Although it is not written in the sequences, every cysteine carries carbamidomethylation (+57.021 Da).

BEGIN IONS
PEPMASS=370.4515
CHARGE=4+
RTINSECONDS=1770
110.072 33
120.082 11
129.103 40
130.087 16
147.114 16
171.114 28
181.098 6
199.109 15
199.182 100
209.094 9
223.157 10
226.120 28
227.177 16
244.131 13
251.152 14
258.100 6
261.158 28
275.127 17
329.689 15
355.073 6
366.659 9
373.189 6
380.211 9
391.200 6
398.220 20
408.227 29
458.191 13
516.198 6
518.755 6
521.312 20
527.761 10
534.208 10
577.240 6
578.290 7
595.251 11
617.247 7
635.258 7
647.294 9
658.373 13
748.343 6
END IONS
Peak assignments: y1 +K at 147.114; y2 +N at 261.158; y3 +F at 408.227; y4 +I at 521.312; y5 +H at 658.373; y5++ at 329.689; y6++ +H at 398.220; y9++ +SGD at 527.761; y10++ +T at 578.290; b2 +II at 227.177; y1-H2O at 129.103; y1-NH3 at 130.087; y2-NH3 at 244.131; y3-NH3 at 391.200; y9-H2O++ at 518.755; a2 at 199.182; internal PT-CO at 171.114; internal PT-H2O at 181.098; internal PT at 199.109; internal HI-CO at 223.157; internal HI at 251.152; internal HH at 275.127; internal PTSGD at 458.191; internal PTSGDH at 595.251; imm(H) at 110.072; imm(F) at 120.082
Peptide matches: {"IIPTSGDHHIFNK": "99%"}
Calculated mass: 1477.7678 Da; Precursor mass error: +6.2 ppm; Species: Homo sapiens; Measured neutral mass: 1477.777 Da; Residues whose order the peaks leave open: S5-D7

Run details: Sample species: Homo sapiens. Protease: trypsin. Note that fragmentation was by HCD.